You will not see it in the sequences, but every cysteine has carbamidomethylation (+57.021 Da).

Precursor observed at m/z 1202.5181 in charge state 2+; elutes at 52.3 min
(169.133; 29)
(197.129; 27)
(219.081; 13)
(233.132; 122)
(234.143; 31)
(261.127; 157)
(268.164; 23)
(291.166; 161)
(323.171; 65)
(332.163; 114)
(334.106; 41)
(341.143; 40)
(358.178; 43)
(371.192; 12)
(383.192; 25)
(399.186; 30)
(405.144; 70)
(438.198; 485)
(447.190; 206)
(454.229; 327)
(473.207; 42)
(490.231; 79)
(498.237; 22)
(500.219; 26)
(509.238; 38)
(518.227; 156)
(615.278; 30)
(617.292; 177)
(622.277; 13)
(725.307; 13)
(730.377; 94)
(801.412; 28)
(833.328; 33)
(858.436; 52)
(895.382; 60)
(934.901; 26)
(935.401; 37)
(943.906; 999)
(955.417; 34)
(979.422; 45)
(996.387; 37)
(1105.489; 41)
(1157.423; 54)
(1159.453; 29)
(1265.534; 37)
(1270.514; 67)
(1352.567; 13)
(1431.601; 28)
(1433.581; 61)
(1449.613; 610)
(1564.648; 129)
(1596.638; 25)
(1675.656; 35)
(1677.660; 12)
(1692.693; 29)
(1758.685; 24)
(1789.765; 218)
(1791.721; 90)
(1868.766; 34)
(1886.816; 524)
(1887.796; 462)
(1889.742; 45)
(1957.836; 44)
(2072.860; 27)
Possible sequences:
- M(ox)LADAPPQDPSCCSGALYYGSK (confidence 99%)
PTMs: oxidation on M1 | Error: +1.5 ppm | Matched intensity: 80% | Bond coverage: 18 of 21 | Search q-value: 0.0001 | Organism: Homo sapiens | Observed mass: 2403.022 Da | Order taken from the database: M1-L2, C13-S14, S21-K22
Assigned peaks: 943.906 = y17++, 1449.613 = y13, 1886.816 = y17, 438.198 = internal-PPQD, 454.229 = y4, 1789.765 = y16, 447.190 = b4, 617.292 = y5, 291.166 = y3, 261.127 = b2, 518.227 = b5, 1564.648 = y14, 233.132 = a2, 332.163 = b3, 730.377 = y6, 490.231 = a5, 323.171 = internal-PPQ, 895.382 = y16++, 858.436 = y8, 979.422 = y18++, 1957.836 = y18, 1105.489 = y10, 341.143 = internal-PQD, 935.401 = y17-NH3++, 1265.534 = y11, 1675.656 = y15-NH3, 955.417 = b9, 234.143 = y2, 615.278 = b6, 1692.693 = y15, 1431.601 = y13-H2O, 801.412 = y7, 2072.860 = y19, 197.129 = b2-CH4SO, 500.219 = b5-H2O, 934.901 = y17-H2O++, 383.192 = b4-CH4SO, 268.164 = b3-CH4SO, 1352.567 = y12, 725.307 = y13++, 371.192 = internal-LADA

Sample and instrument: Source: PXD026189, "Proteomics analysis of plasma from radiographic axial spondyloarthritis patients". Species of origin: Homo sapiens. The sample: material: depleted plasma; time: baseline; treatment: none (pre-treatment); clinical group: axial spondyloarthritis, non-responder. Protein digestion was performed with trypsin. Recorded on Q Exactive HF.